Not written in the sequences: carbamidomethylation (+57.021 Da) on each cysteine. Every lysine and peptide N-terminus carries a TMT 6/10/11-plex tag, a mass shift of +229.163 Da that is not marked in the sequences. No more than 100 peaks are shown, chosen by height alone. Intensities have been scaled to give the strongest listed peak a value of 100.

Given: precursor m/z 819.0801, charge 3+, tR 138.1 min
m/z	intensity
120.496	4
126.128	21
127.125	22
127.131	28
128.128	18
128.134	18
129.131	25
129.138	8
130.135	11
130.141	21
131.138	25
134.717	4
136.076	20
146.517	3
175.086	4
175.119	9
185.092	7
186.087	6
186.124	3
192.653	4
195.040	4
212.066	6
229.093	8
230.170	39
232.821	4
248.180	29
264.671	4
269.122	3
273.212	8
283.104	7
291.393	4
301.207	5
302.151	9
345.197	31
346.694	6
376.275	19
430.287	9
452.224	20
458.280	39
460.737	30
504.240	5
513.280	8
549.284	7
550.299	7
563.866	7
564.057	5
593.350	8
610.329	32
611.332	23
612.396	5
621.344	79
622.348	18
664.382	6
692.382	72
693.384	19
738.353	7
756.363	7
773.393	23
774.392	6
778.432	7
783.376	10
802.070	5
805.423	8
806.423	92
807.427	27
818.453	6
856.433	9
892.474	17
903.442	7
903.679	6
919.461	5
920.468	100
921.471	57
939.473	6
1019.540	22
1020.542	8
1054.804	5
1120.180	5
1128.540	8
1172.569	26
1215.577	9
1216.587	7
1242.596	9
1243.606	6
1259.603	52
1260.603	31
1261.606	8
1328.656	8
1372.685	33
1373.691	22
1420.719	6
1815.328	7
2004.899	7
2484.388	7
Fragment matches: y1 175.12, y5 513.28, y6 610.33, y7 773.39, b1 345.20, b2 458.28, b3 621.34, b4 692.38, b5 806.42, b6 920.47, b7 1019.54, y7-NH3 756.36, y8-CH4SO 856.43, y12-CH4SO 1172.57, y13-CH4SO 1259.60, y14-CH4SO 1372.69, b6-NH3 903.44, a2 430.29, a3 593.35, a4 664.38, a5 778.43, a6 892.47, int AN 186.09, int NN 229.09, immonium Y 136.08, cleaved tag 230.17, tag reporter 126.13, tag reporter 127.13, tag reporter 127.13, tag reporter 128.13, tag reporter 128.13, tag reporter 129.13, tag reporter 129.14, tag reporter 130.14, tag reporter 130.14, tag reporter 131.14, y6 iso1 611.33, b3 iso1 622.35, b4 iso1 693.38, y7 iso1 774.39, b5 iso1 807.43, b6 iso1 921.47, b7 iso1 1020.54, y13-CH4SO iso1 1260.60, y13-CH4SO iso2 1261.61, y14-CH4SO iso1 1373.69
Plausible peptides: {"DLYANNVLSGGTTM[Oxidation]YPGIAD[Dehydrated]R": "fairly high"}
Mods: oxidation on M14 and dehydration on D20; Molecular formula: C104[13C]4H168N27[15N]O35S; Monoisotopic mass: 2454.2052 Da; Bond coverage: 11 of 20; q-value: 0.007; Precursor neutral mass: 2454.218 Da; Order not fixed by the main ion series: L8-M14, G17-D20

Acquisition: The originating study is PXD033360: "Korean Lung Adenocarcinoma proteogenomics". The sample is from Homo sapiens. Recorded for this sample: material: lung tissue; clinical group: never-smoker lung adenocarcinoma without EGFR or ALK alteration; extract: tryptic peptides, high-pH reversed-phase fraction, global proteome; fraction: 6. Enzyme: trypsin. Precursors were fragmented using HCD; instrument: Q Exactive.